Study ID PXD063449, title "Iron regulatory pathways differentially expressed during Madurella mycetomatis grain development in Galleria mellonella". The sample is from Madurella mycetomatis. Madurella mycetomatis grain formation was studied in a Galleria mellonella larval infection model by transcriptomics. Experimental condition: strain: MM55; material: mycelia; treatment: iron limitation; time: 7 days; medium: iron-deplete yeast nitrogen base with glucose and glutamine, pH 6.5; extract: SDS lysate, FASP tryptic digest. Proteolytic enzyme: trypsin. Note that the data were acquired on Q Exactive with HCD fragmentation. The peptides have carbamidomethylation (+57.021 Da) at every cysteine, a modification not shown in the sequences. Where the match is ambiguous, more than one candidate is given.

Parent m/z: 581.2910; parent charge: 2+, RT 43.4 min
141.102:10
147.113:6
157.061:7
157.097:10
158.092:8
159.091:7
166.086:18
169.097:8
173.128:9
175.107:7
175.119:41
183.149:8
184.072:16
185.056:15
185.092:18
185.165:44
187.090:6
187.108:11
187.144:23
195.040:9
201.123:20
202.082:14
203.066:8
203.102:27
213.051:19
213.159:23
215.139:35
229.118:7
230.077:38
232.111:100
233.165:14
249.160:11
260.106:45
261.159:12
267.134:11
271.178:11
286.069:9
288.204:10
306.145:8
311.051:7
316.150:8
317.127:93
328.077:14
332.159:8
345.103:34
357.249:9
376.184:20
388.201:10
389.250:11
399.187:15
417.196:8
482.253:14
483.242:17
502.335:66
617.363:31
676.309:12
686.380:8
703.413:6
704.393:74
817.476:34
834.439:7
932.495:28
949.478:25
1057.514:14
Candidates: {"NDDLSDLTIR": "very high, 99%"}
Molecular formula: C47H80N14O20; Calculated mass: 1160.5673 Da; Error: +0.1 ppm; Bonds covered: 8 of 9; From protein: Dipeptidyl peptidase 3 (MMYC01_200526, A0A175WH54); Position in protein: 594-603; Observed mass: 1160.567 Da; Residues the ladder does not order: N1-D2
Matched peaks:
141.102:10 = ?
147.113:6 = ?
157.061:7 = ?
157.097:10 = ?
158.092:8 = y1-NH3
159.091:7 = ?
166.086:18 = ?
169.097:8 = ?
173.128:9 = ?
175.107:7 = ?
175.119:41 = y1
183.149:8 = ?
184.072:16 = ?
185.056:15 = ?
185.092:18 = ?
185.165:44 = ?
187.090:6 = ?
187.108:11 = ?
187.144:23 = ?
195.040:9 = ?
201.123:20 = ?
202.082:14 = a2
203.066:8 = ?
203.102:27 = ?
213.051:19 = b2-NH3
213.159:23 = ?
215.139:35 = ?
229.118:7 = ?
230.077:38 = b2
232.111:100 = ?
233.165:14 = ?
249.160:11 = ?
260.106:45 = ?
261.159:12 = ?
267.134:11 = ?
271.178:11 = y2-NH3
286.069:9 = ?
288.204:10 = y2
306.145:8 = ?
311.051:7 = ?
316.150:8 = internal DLS
317.127:93 = ?
328.077:14 = b3-NH3
332.159:8 = ?
345.103:34 = b3
357.249:9 = ?
376.184:20 = ?
388.201:10 = ?
389.250:11 = y3
399.187:15 = ?
417.196:8 = internal SDLT
482.253:14 = ?
483.242:17 = ?
502.335:66 = y4
617.363:31 = y5
676.309:12 = ?
686.380:8 = y6-H2O
703.413:6 = ?
704.393:74 = y6
817.476:34 = y7
834.439:7 = ?
932.495:28 = y8
949.478:25 = ?
1057.514:14 = ?